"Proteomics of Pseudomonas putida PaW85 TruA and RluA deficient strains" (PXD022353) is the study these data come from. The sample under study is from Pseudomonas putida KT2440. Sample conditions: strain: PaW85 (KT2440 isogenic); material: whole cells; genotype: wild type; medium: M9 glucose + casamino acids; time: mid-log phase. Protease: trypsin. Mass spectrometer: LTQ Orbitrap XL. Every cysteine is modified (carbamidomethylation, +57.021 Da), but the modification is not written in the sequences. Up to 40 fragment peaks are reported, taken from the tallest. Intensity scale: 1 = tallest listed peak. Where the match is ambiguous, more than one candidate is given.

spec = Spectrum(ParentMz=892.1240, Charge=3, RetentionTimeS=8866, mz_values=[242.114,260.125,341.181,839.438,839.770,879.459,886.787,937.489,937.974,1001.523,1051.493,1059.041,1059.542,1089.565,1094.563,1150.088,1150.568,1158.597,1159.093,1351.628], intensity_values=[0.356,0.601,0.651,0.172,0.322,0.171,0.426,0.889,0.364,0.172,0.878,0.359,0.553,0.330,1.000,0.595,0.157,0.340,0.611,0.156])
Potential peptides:
- SATVQADKPLQALGDKGDAFGQVMAR [strong, 90%]
Modifications: none
Molecular formula: C114H188N34O38S
Monoisotopic mass: 2673.3544 Da
Precursor mass error: -1.6 ppm
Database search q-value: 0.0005
Source protein: Flagellar hook-length control protein FliK (fliK, Q88EU2)
Protein positions: 20-45
Species: Pseudomonas putida
Stretches of unproven order: S1-A2, P9-L13, G14-K16, G17-D18, A19-R26
Ion assignments:
1094.563 y21(2+)
937.489 y18(2+)
1051.493 y10
341.181 b4-H2O
1159.093 y22(2+) M+1
260.125 b3
1150.088 y22-NH3(2+)
1059.542 y20(2+) M+1
1059.041 y20(2+)
242.114 b3-H2O
1158.597 y22(2+)
839.770 y24(3+) M+1
839.438 y24(3+)
1001.523 y19(2+)
879.459 y8
1351.628 y13